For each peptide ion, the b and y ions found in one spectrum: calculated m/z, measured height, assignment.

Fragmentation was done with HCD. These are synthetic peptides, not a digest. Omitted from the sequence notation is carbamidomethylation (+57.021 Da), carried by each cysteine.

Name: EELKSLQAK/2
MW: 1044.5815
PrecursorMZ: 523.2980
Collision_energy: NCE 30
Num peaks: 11
147.113 30 y1+
259.092 52 b2+
337.713 13 y6++
346.208 2 y3+
372.177 5 b3+
394.255 30 y7++
458.777 10 y8++
674.420 100 y6+
787.504 79 y7+
899.483 4 b8+
916.546 6 y8+

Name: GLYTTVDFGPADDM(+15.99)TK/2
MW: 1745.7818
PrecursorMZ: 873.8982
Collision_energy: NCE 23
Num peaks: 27
147.113 3 y1+
171.113 3 b2+
248.160 3 y2+
334.176 16 b3+
395.196 6 y3+
435.224 18 b4+
510.223 12 y4+
536.271 9 b5+
606.266 2 y11++
625.250 13 y5+
635.340 12 b6+
656.790 3 y12++
696.287 2 y6+
707.314 6 y13++
750.367 9 b7+
788.845 14 y14++
793.340 49 y7+
850.361 95 y8+
897.435 9 b8+
954.457 5 b9+
997.430 47 y9+
1112.456 100 y10+
1211.525 44 y11+
1237.573 2 b12+
1312.573 31 y12+
1413.620 19 y13+
1576.684 2 y14+

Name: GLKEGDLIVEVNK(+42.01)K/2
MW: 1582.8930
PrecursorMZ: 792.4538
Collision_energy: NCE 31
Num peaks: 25
147.113 27 y1+
171.113 4 b2+
299.208 23 b3+
317.218 53 y2+
428.250 64 b4+
431.261 92 y3+
485.272 10 b5+
530.330 61 y4+
600.299 33 b6+
659.372 70 y5+
707.401 98 y12++
713.383 27 b7+
758.441 100 y6+
763.943 5 y13++
826.467 27 b8+
871.525 58 y7+
925.535 14 b9+
984.609 50 y8+
1054.578 11 b10+
1099.636 21 y9+
1153.646 10 b11+
1156.657 96 y10+
1267.689 32 b12+
1285.700 98 y11+
1413.795 11 y12+